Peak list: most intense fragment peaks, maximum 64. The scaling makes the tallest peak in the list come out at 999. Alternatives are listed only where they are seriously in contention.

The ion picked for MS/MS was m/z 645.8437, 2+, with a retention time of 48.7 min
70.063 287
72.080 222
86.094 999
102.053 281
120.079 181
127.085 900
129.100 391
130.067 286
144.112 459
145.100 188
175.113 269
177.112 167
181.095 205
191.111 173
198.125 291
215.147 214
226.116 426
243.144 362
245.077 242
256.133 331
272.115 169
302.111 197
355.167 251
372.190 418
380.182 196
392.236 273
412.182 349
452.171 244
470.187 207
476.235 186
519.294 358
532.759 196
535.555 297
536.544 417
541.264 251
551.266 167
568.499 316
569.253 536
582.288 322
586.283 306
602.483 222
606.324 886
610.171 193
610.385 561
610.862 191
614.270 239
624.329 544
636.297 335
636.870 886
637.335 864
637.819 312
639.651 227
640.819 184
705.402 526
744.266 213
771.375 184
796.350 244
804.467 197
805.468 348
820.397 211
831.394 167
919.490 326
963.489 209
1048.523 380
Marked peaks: y(5)+ = 519.29, y(6)+ +S = 606.32, y(7)+ +V = 705.40, y(8)+ +V = 804.47, y(9)+ +D = 919.49, y(10)+ +E = 1048.52, b(2)+ +K(carb)A = 243.14, b(3)+ +E = 372.19, b(5)+ +DV = 586.28, y(1)-H2O+ = 129.10, b(2)-NH3+ = 226.12, b(3)-NH3+ = 355.17, b(4)-NH3+ = 470.19, b(5)-NH3+ = 569.25, a(1)+ = 144.11, a(2)+ = 215.15, precursor-NH3++ = 637.34, imm. V = 72.08, imm. L/I = 86.09
Candidates:
- K(carb)AEDVVSGMLAK [highly likely]
Modifications: carbamylation on K1 | Elemental formula: C54H95N15O19S | Precursor mass error: +6.1 ppm | Explained intensity: 39% | Bonds covered: 6 of 11 | Protein: Protein vip1 (L484_017758, W9RDT5) | Neutral mass: 1289.673 Da | Residues the ladder does not order: K1-A2, G8-K12

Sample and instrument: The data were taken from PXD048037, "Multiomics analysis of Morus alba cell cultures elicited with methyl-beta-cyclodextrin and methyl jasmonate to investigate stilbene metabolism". Sample species: Morus alba. The sample: material: suspension culture cells; extract: total protein, phenol extraction, tryptic digest. Protease: trypsin. MS2 spectra: CID, acquired on 6550 iFunnel Q-TOF LC/MS.